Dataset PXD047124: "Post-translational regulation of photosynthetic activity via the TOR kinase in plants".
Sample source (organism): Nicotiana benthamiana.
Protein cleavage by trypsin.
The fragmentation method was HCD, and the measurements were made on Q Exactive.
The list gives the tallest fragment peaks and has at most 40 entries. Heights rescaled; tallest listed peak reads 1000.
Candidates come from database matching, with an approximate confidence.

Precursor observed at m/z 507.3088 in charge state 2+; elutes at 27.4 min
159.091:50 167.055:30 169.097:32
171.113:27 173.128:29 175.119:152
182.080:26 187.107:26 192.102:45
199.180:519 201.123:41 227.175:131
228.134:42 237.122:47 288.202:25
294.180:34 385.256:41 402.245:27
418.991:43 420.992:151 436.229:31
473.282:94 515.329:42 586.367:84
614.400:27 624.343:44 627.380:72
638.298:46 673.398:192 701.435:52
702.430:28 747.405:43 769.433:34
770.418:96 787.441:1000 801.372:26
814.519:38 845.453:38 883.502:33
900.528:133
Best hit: QALSVIINR [high]
Modifications: none
Theoretical neutral mass: 1012.6029 Da
Backbone bonds with an ion: 6 of 8
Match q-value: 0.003
Order not fixed by the main ion series: Q1-A2, I7-N8
What each peak is:
159.091:50 [n/a] 167.055:30 [n/a] 169.097:32 [n/a]
171.113:27 [n/a] 173.128:29 [n/a] 175.119:152 [y1]
182.080:26 [n/a] 187.107:26 [n/a] 192.102:45 [n/a]
199.180:519 [n/a] 201.123:41 [n/a] 227.175:131 [n/a]
228.134:42 [n/a] 237.122:47 [n/a] 288.202:25 [n/a]
294.180:34 [n/a] 385.256:41 [n/a] 402.245:27 [y3]
418.991:43 [n/a] 420.992:151 [n/a] 436.229:31 [n/a]
473.282:94 [n/a] 515.329:42 [y4] 586.367:84 [n/a]
614.400:27 [y5] 624.343:44 [n/a] 627.380:72 [n/a]
638.298:46 [n/a] 673.398:192 [n/a] 701.435:52 [y6]
702.430:28 [n/a] 747.405:43 [n/a] 769.433:34 [n/a]
770.418:96 [n/a] 787.441:1000 [n/a] 801.372:26 [n/a]
814.519:38 [y7] 845.453:38 [n/a] 883.502:33 [n/a]
900.528:133 [n/a]